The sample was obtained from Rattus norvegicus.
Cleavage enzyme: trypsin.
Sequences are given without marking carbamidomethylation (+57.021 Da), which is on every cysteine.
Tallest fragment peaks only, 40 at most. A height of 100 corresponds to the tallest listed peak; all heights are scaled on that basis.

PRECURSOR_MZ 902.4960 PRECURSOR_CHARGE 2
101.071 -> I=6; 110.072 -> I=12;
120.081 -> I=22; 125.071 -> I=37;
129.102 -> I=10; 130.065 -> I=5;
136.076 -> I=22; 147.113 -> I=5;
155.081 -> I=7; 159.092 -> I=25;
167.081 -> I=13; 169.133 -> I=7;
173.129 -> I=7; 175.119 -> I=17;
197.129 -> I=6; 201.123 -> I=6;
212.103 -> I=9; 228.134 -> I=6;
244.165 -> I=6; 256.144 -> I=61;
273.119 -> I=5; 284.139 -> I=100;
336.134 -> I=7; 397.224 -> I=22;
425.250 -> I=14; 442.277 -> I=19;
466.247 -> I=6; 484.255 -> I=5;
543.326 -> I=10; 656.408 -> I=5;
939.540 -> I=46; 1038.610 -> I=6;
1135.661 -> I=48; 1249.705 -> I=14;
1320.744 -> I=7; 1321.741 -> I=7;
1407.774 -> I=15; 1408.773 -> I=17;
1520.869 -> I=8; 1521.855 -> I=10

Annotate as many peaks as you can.
y1 at 175.12, y4 at 442.28, y5 at 543.33, y6 at 656.41, y8 at 939.54, y9 at 1038.61, y10 at 1135.66, y11 at 1249.71, y12 at 1320.74, y13 at 1407.77, y14 at 1520.87, b2 at 284.14, b3 at 397.22, b4 at 484.26, y4-NH3 at 425.25, b4-H2O at 466.25, a2 at 256.14, internal-PG at 155.08, internal-PV-CO at 169.13, internal-LS-CO at 173.13, internal-PV at 197.13, internal-LS at 201.12, internal-NP at 212.10, internal-SAN at 273.12, imm W at 159.09, y12+i at 1321.74, y13+i at 1408.77

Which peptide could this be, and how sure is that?
PWLSANPVPWITPGLR (confidence 0.99)

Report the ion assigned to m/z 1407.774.
The ion y13 gives the peak at m/z 1407.774; it corresponds to the last 13 residues (SANPVPWITPGLR), charge 1+.

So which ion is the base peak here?
Peak m/z 284.139 -> b2: the first 2 residues (PW), charge 1+.

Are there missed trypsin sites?
No missed cleavages.